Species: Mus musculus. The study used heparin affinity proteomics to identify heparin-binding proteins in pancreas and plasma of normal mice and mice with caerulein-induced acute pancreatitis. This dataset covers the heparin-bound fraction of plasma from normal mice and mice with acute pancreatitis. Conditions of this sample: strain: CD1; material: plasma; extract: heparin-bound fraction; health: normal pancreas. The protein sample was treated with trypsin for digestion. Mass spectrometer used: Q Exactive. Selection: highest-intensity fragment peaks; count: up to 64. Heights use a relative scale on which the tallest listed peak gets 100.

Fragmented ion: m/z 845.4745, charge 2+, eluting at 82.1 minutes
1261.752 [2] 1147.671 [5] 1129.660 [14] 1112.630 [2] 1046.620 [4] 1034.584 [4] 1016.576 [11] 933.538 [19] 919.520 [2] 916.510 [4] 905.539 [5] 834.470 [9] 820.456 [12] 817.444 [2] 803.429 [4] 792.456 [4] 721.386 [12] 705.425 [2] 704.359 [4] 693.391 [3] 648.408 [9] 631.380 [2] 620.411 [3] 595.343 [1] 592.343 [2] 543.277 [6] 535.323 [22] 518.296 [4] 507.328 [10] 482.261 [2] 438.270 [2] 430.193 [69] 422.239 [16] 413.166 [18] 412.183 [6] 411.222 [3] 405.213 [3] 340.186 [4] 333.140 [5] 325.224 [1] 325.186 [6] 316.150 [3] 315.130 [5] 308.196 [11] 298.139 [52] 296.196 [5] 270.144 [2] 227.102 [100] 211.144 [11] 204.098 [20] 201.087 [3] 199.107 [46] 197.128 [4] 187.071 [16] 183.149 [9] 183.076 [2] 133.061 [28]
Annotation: 133.061 = y1, 204.098 = y2, 333.140 = y3, 430.193 = y4, 543.277 = y5, 211.144 = b2, 308.196 = b3, 535.323 = b5, 648.408 = b6, 705.425 = b7, 834.470 = b8, 933.538 = b9, 1046.620 = b10, 1147.671 = b11, 187.071 = y2-NH3, 315.130 = y3-H2O, 412.183 = y4-H2O, 413.166 = y4-NH3, 518.296 = b5-NH3, 631.380 = b6-NH3, 817.444 = b8-NH3, 916.510 = b9-NH3, 1129.660 = b11-H2O, 183.149 = a2, 507.328 = a5, 620.411 = a6, 905.539 = a9, 183.076 = internal EA-H2O, 199.107 = internal PE-CO, 201.087 = internal EA, 227.102 = internal PE, 298.139 = internal PEA, 325.186 = internal PLN, 340.186 = internal LPE, 411.222 = internal LPEA, 422.239 = internal PPLN, 438.270 = internal PLNI, 592.343 = internal PPLNIG
Candidates:
1. LPPLNIGEVLTLPEAN, probability 0.98
Formula: C77H128N18O24; Theoretical neutral mass: 1688.9349 Da; Mass error: -0.3 ppm; Intensity explained: 87%; Backbone bonds with an ion: 13 of 15; Protein's organism: Mus musculus; Measured neutral mass: 1688.934 Da; Order not fixed by the main ion series: L1-P2, L4-N5